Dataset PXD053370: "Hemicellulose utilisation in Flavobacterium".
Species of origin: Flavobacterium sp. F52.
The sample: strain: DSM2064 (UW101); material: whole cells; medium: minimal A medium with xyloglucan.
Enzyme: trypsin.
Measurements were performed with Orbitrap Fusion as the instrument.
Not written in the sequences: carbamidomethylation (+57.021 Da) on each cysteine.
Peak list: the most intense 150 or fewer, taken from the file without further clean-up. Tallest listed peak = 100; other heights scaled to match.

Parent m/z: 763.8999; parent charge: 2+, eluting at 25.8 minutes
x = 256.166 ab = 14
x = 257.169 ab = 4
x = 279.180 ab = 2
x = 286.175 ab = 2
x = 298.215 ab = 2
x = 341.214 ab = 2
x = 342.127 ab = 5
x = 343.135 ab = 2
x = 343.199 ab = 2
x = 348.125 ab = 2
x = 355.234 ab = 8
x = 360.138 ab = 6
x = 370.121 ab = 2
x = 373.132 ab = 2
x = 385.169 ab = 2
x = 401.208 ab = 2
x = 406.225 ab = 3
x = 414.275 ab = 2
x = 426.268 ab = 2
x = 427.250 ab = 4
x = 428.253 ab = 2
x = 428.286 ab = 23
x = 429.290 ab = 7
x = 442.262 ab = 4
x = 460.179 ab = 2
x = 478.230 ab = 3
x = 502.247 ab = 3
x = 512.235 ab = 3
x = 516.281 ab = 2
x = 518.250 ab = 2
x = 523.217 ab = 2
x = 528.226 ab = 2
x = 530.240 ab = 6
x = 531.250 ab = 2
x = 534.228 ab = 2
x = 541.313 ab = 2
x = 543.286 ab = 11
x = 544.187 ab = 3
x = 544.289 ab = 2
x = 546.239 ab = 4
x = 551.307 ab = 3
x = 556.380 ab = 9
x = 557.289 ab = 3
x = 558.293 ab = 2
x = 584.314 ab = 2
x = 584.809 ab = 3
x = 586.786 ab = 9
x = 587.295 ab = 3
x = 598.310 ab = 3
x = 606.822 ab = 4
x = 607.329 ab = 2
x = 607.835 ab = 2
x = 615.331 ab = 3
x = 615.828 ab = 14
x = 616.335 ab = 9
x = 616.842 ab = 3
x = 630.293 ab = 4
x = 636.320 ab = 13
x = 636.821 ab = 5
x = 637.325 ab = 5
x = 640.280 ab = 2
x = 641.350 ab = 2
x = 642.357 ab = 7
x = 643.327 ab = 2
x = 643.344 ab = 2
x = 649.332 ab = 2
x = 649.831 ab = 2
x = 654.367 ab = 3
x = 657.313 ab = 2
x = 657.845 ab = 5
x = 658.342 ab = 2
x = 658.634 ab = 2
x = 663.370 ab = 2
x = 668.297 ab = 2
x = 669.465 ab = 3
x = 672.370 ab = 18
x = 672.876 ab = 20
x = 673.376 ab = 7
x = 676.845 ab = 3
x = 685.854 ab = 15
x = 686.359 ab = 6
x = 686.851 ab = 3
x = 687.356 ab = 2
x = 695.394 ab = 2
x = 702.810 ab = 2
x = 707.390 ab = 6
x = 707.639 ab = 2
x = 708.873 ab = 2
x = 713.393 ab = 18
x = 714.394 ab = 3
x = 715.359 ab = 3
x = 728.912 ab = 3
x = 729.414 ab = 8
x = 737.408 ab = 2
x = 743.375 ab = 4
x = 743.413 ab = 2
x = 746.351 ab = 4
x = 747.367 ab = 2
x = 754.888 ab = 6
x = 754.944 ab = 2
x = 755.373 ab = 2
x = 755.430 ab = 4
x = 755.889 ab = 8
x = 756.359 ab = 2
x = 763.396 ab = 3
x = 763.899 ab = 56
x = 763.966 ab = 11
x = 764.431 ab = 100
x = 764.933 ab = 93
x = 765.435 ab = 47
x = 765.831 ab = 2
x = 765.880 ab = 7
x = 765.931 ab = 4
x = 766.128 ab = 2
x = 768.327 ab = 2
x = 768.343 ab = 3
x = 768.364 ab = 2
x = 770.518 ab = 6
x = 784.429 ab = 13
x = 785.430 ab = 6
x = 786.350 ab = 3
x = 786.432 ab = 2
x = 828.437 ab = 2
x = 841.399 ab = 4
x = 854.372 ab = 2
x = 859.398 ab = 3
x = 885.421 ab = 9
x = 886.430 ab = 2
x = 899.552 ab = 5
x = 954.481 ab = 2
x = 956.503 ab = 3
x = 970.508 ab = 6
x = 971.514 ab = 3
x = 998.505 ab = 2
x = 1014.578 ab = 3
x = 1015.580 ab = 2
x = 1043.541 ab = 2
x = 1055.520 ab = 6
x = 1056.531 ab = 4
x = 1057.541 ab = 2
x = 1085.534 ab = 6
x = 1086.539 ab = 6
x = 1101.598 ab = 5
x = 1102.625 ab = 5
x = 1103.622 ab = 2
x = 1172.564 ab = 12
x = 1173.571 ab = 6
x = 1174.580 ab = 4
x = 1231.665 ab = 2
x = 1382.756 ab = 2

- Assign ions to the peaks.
  406.225  y4
543.286  y5 +H
642.357  y6 +V
713.393  y7 +A
784.429  y8 +A
970.508  y9 +W
1085.534  y10 +D
1172.564  y11 +S
586.786  y11 2+
636.320  y12 2+ +V
685.854  y13 2+ +V
256.166  b3 +GVV
355.234  b4 +V
442.262  b5 +S
557.289  b6 +D
743.375  b7 +W
676.845  y13-H2O 2+
754.888  precursor-H2O 2+
763.899  precursor 2+
286.175  internal VVS
460.179  internal SDWA
257.169  b3 isotope
544.289  y5 isotope
558.293  b6 isotope
636.821  y12 2+ isotope
637.325  y12 2+ 2nd isotope
686.359  y13 2+ isotope
714.394  y7 isotope
785.430  y8 isotope
786.432  y8 2nd isotope
971.514  y9 isotope
1086.539  y10 isotope
1173.571  y11 isotope
1174.580  y11 2nd isotope

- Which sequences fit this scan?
  GVVVSDWAAVHSTAK (99%)
Looks chimeric with: ETEIGIVEMGANHK (2+), giving b3 360.138, b5 530.240, b6 643.327, y6 657.313, y7 786.350, y8 885.421, y9 998.505, y10 1055.520